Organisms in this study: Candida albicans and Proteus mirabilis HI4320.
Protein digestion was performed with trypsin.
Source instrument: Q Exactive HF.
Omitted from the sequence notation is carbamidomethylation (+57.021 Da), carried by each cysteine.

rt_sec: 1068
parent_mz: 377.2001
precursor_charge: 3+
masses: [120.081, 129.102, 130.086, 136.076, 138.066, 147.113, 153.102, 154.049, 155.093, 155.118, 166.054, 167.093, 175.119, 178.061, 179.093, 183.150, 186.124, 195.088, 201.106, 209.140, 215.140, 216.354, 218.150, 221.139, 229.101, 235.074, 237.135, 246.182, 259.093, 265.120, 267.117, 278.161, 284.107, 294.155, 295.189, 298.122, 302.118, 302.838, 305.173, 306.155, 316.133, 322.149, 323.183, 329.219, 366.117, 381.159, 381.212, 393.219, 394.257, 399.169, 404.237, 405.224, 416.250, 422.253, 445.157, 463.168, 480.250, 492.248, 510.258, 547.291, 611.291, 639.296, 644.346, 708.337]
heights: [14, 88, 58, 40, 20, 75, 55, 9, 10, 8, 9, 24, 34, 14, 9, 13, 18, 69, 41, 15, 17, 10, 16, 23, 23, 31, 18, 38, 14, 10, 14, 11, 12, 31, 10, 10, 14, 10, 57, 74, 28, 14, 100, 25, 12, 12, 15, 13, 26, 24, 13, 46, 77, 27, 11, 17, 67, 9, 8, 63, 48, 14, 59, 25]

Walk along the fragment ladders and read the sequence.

A precursor at m/z 377.2001 with charge 3+ means a neutral mass of 1128.578 Da.

y series (read from the C-terminus; start 19.018, water plus a proton):
y1 147.113: +128.095 = K
y2 246.182: +99.069 = V
y3 393.219: +147.037 = M(+15.99)
y4 480.250: +87.031 = S
y5 611.291: +131.041 = M
y6 708.337: +97.046 = P
Interval from the last y ion to the full peptide (MH+): 421.25 = unidentified residues

b ladder (N-terminus first), start = proton (1.007):
b2 186.124: +185.117 = maybe G + K; order not shown
b3 323.183: +137.059 = H
b4 422.253: +99.070 = V

From these steps alone: <185.117>HVPMSM[+15.9949]VK.

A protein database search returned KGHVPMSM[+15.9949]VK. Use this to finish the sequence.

185.117 Da is KG, whose residues add up to 185.116.
Calculated mass 1128.578 Da; observed 1128.578 Da.

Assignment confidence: almost certain
Peak assignments:
147.113 → y1
246.182 → y2
393.219 → y3
480.250 → y4
611.291 → y5
708.337 → y6
186.124 → b2
323.183 → b3
422.253 → b4
492.248 → b9++
129.102 → y1-H2O
130.086 → y1-NH3
329.219 → y3-CH4SO
416.250 → y4-CH4SO
547.291 → y5-CH4SO
644.346 → y6-CH4SO
305.173 → b3-H2O
306.155 → b3-NH3
404.237 → b4-H2O
405.224 → b4-NH3
295.189 → a3
394.257 → a4
294.155 → int GHV
298.122 → int PMS-H2O
316.133 → int PMS
366.117 → int MSM[+15.9949]
463.168 → int PMSM[+15.9949]